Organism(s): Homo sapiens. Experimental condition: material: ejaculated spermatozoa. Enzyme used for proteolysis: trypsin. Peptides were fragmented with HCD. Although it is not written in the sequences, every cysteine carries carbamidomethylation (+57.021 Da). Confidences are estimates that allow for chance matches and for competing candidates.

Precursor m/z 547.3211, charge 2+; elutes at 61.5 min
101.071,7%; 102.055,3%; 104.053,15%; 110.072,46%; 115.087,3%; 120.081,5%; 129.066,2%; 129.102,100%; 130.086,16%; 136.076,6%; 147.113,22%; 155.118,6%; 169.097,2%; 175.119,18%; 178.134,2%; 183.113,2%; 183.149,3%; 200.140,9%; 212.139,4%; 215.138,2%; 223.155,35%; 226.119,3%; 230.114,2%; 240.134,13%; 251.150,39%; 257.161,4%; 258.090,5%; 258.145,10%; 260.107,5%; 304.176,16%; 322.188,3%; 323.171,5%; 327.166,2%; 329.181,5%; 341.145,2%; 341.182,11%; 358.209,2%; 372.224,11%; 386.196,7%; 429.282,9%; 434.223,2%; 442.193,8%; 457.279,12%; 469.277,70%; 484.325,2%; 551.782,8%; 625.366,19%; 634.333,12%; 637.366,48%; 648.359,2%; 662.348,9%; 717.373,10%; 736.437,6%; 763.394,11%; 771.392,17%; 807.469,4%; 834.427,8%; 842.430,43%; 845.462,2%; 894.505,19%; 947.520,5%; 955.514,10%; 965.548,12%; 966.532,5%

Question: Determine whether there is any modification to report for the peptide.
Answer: No, there is none to report.

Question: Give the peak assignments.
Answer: 101.071 is immonium Q, 129.102 is y1-18, 130.086 is y1-17, 147.113 is y1, 183.113 is b2-17, 200.140 is b2, 230.114 is internal ASA, 257.161 is y2-18, 258.145 is y2-17, 323.171 is internal PPQ, 329.181 is internal ASAV, 341.182 is b4-17, 358.209 is b4, 372.224 is y3, 429.282 is a5, 457.279 is b5, 469.277 is y4, 625.366 is b7, 637.366 is y6, 736.437 is y7, 807.469 is y8, 894.505 is y9, 947.520 is b10, 965.548 is y10

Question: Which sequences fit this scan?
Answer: KASAVPAPPQK, near certain, 99%

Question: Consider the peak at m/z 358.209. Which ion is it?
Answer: That's b4 at m/z 358.209, in other words the first 4 residues (KASA), charge 1+.

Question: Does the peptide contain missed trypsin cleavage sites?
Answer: 1 skipped, after K1.

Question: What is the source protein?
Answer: Golgi-associated RAB2 interactor protein 5B (GARIN5B, Q8N5Q1), residues 491 to 501.